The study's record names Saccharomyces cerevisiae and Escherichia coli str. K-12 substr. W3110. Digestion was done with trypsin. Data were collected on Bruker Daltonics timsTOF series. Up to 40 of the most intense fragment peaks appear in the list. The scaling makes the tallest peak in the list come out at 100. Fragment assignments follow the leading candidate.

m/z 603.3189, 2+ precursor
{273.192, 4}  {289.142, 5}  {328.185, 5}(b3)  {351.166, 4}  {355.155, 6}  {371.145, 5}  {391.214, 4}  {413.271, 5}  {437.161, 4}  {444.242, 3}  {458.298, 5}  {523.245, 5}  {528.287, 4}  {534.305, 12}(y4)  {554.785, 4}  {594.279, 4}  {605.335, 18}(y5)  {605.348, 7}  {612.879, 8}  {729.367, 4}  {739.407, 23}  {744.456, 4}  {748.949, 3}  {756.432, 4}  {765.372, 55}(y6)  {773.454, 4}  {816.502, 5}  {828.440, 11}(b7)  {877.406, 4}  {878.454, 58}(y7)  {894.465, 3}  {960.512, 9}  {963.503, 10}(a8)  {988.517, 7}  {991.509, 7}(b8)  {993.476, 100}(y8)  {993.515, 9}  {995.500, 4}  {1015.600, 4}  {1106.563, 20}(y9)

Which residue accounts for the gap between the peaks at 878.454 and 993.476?
A residue mass of 115.027, that of aspartate (D), matches the observed gap of 115.022.

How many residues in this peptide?
The peptide has 10 residues.

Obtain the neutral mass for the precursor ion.
From (m/z − 1.00728) × 2 we get 1204.623 Da.

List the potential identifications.
VLDIC[Carbamidomethyl]ARYPV (99%)